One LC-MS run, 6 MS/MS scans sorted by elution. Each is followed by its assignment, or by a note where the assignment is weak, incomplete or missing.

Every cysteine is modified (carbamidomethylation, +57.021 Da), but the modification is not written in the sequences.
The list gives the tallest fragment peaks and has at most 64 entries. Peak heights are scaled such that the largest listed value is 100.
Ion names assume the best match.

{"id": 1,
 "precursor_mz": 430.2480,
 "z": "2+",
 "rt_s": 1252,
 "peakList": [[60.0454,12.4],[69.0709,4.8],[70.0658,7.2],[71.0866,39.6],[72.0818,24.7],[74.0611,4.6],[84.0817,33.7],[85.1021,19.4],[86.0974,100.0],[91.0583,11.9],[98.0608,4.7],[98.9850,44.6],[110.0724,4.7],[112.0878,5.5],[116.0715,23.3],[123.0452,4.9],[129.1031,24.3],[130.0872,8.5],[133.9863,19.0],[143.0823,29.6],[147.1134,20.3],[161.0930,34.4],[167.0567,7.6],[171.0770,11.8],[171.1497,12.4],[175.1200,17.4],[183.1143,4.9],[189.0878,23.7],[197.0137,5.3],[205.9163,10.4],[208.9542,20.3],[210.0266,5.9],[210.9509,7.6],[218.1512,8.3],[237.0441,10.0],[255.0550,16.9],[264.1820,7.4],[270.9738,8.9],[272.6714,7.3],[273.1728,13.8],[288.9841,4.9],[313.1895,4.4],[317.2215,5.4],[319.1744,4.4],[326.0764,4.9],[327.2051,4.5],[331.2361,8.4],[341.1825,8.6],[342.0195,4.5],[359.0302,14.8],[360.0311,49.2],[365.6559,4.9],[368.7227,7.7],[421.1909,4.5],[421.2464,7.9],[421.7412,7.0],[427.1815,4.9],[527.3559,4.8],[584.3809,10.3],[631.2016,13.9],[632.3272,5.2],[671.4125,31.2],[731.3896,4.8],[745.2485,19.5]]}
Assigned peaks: 147.1134 = y1, 218.1512 = y2, 331.2361 = y3, 527.3559 = y5, 264.1820 = y5²⁺, 584.3809 = y6, 671.4125 = y7, 189.0878 = b2, 129.1031 = y1-H2O, 130.0872 = y1-NH3, 327.2051 = y7-H2O²⁺, 171.0770 = b2-H2O, 60.0454 = a1, 161.0930 = a2, 421.2464 = p-H2O²⁺, 421.7412 = p-NH3²⁺, 341.1825 = internal SGPV, 70.0658 = imm(P), 72.0818 = imm(V), 74.0611 = imm(T), 84.0817 = imm(K-NH3), 86.0974 = imm(L/I)
Candidate: STSGPVIAK [90%]

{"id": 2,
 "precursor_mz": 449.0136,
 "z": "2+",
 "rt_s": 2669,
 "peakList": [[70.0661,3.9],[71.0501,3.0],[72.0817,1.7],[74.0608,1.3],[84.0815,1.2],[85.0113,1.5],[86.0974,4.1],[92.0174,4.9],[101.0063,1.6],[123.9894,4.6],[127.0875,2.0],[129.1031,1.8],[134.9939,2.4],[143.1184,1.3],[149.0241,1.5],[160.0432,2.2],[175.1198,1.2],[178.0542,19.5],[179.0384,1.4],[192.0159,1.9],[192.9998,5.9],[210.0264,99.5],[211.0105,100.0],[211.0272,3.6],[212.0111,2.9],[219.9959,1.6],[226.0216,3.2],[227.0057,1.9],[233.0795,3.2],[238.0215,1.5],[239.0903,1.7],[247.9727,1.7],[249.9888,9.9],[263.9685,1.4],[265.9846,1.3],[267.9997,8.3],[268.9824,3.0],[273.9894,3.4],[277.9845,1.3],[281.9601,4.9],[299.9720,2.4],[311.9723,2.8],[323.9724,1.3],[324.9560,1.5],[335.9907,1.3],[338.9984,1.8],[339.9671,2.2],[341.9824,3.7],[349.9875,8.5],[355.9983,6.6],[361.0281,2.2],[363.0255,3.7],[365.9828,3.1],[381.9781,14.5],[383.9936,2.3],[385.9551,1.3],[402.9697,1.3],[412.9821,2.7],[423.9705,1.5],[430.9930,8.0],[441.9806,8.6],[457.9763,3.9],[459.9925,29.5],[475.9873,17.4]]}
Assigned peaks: -
Candidate: not identified

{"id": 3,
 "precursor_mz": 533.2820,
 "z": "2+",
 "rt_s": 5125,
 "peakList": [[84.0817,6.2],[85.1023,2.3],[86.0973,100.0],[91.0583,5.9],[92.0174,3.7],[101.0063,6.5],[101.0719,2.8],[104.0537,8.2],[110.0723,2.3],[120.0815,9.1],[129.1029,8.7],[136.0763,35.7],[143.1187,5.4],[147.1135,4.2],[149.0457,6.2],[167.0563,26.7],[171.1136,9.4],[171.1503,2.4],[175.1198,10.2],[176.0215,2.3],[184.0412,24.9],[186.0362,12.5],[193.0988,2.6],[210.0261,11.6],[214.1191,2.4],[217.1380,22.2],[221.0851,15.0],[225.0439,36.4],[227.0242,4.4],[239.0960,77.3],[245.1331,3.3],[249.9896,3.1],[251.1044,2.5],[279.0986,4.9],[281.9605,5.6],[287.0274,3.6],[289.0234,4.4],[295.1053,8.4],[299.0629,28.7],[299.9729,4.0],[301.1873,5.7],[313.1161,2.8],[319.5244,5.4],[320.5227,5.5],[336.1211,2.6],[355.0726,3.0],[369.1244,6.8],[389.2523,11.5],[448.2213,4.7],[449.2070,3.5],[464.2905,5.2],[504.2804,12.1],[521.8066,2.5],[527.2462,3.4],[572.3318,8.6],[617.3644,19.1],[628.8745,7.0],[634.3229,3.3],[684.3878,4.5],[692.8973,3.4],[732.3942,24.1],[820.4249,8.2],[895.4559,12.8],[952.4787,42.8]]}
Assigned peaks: 175.1198 = y1, 504.2804 = y4, 617.3644 = y5, 732.3942 = y6, 895.4559 = y7, 171.1136 = b2, 449.2070 = b4, 143.1187 = a2, 86.0973 = imm(L/I), 136.0763 = imm(Y)
Candidate: AVYDLTLDR [80%]

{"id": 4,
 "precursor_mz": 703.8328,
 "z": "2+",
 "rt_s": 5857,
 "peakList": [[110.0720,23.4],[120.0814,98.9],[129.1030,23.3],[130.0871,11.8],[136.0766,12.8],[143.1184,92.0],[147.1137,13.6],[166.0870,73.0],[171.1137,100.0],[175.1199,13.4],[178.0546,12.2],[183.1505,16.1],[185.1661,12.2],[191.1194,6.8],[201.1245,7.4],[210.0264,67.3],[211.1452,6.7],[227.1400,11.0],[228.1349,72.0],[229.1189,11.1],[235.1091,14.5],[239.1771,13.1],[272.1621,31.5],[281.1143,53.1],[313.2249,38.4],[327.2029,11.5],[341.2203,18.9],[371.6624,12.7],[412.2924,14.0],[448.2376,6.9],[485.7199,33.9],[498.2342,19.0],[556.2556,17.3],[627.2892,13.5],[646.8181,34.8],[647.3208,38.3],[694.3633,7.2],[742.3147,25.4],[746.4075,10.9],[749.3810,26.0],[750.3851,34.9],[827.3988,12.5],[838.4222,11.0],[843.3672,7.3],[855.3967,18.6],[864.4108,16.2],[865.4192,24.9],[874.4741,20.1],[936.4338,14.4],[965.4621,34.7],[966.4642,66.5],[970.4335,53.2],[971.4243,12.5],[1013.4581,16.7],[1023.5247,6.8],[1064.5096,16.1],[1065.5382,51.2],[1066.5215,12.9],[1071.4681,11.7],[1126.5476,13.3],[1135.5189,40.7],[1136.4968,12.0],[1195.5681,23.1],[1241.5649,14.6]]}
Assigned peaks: 166.0870 = y1, 281.1143 = y2, 1135.5189 = y10, 171.1137 = b2, 272.1621 = b3, 827.3988 = b8, 1013.4581 = b10, 1126.5476 = b11, 1241.5649 = b12, 498.2342 = b10-H2O²⁺, 143.1184 = a2, 556.2556 = internal PASHY, 627.2892 = internal PASHYA, 110.0720 = imm(H), 120.0814 = imm(F), 136.0766 = imm(Y)
Candidate: GLTPASHYADLDF [70%]
Another precursor seems to contribute: GLGLVTDGPFAETK, 2+, precursor 702.87. Ions: 147.1137 = y1, 228.1349 = b3, 341.2203 = b4, 749.3810 = y7, 864.4108 = y8, 965.4621 = y9

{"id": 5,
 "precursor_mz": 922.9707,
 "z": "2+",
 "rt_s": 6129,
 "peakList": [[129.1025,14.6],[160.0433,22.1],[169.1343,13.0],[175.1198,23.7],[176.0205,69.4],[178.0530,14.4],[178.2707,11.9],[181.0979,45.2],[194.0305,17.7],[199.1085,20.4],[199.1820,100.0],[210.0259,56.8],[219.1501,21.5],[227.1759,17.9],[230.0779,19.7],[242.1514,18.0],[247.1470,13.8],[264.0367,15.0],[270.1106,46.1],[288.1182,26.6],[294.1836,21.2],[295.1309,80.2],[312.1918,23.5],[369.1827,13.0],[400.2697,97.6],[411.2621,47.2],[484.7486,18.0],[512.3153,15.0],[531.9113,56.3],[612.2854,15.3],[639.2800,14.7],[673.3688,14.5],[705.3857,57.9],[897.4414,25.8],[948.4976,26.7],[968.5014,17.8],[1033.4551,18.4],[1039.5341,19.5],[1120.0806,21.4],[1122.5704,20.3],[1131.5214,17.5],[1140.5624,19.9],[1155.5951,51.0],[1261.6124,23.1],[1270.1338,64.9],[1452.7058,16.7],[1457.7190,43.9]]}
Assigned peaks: 295.1309 = y2, 705.3857 = y6, 948.4976 = y9, 242.1514 = b2, 897.4414 = b9, 968.5014 = b10, 1039.5341 = b11, 1140.5624 = b12, 1457.7190 = y15-H2O, 1122.5704 = b12-H2O, 294.1836 = internal PTI-H2O, 312.1918 = internal PTI, 411.2621 = internal PTIV
Candidate: LQQEQGAAAAATPTIVFE [75%]

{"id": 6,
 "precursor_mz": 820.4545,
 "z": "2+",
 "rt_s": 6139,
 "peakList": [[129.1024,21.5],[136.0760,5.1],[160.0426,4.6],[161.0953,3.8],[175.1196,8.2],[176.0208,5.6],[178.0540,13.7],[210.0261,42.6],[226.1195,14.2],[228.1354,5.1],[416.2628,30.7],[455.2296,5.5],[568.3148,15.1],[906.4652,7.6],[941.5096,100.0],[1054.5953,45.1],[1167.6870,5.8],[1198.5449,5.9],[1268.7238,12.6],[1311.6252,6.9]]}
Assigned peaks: -
Candidate: unidentified

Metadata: The proteins were cleaved with trypsin. Acquired on Q Exactive.